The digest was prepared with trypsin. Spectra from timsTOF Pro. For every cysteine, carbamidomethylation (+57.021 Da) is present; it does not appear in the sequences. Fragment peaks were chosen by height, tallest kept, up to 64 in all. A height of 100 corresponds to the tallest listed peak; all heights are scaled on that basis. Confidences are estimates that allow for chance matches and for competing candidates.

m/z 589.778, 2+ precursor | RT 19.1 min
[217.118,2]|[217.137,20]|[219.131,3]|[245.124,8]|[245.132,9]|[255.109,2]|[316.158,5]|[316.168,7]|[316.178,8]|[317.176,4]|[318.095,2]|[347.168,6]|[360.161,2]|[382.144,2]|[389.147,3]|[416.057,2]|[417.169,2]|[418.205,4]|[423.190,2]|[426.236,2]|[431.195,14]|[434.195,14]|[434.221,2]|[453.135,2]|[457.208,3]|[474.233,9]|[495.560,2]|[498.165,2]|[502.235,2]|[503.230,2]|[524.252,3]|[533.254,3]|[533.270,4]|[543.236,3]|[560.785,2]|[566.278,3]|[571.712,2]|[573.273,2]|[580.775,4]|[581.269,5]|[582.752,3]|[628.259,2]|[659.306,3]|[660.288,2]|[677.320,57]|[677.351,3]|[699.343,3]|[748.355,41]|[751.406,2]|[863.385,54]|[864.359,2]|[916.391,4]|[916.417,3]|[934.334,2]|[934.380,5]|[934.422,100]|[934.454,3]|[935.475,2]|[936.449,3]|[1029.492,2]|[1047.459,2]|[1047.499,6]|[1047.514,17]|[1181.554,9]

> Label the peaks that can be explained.
217.137 (a(2)), 245.132 (b(2)), 316.168 (b(3)), 347.168 (y(3)), 417.169 (y(4)-NH3), 423.190 (y(9)-H2O(2+)), 431.195 (b(4)), 434.195 (y(4)), 502.235 (b(5)), 524.252 (y(11)(2+)), 533.270 (y(5)), 573.273 (y(6)-NH3), 580.775 (precursor-H2O(2+)), 581.269 (precursor-NH3(2+)), 659.306 (y(7)-H2O), 660.288 (y(7)-NH3), 677.320 (y(7)), 748.355 (y(8)), 863.385 (y(9)), 916.417 (y(10)-H2O), 934.422 (y(10)), 1029.492 (y(11)-H2O), 1047.514 (y(11))

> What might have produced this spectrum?
MLADASGVSGDR 99%

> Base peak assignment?
m/z 934.422 is due to y(10), that is, the last 10 residues (ADASGVSGDR), charge 1+.

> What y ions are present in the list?
y3, y4, y5, y7, y8, y9, y10 and y11.